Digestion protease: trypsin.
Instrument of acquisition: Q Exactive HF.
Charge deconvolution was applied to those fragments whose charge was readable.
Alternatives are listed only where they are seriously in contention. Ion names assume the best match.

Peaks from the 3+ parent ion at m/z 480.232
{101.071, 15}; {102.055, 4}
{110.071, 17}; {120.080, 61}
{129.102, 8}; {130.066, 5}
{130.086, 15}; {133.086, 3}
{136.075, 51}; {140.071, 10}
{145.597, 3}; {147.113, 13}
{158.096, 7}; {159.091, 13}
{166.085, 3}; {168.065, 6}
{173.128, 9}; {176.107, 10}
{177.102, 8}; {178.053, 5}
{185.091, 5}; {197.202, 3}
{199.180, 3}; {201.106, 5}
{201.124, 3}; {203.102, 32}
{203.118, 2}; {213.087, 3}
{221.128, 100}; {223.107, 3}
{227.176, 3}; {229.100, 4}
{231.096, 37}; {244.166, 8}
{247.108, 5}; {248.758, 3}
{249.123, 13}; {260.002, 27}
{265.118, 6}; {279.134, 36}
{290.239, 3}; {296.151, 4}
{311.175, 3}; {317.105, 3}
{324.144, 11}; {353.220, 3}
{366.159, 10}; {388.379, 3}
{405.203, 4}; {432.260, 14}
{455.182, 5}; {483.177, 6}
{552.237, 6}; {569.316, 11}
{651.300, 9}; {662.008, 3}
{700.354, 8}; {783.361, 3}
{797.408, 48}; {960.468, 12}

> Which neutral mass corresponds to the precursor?
It is 1437.674 Da, since (m/z − 1.00728) × 3 gives that value.

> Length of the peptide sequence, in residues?
Peptide length = 11 residues.

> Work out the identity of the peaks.
147.113 y1, 432.260 y3, 569.316 y4, 700.354 y5, 797.408 y6, 960.468 y7, 249.123 b2, 129.102 y1-18, 130.086 y1-17, 221.128 a2, 201.106 int(PM-28), 203.102 int(TE-28), 213.087 int(TE-18), 229.100 int(PM), 231.096 int(TE), 296.151 int(HW-28), 324.144 int(HW), 366.159 int(PMH), 455.182 int(MHW), 552.237 int(PMHW), 651.300 int(PMHWV), 102.055 immonium E, 110.071 immonium H, 120.080 immonium F, 136.075 immonium Y, 159.091 immonium W

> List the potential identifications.
TFTEYPMHWVK (very high, 99%)

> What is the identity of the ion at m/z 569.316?
m/z 569.316 is identified as y4, representing the last 4 residues (HWVK), charge 1+.

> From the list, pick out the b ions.
b2.

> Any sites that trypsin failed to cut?
Count: 0.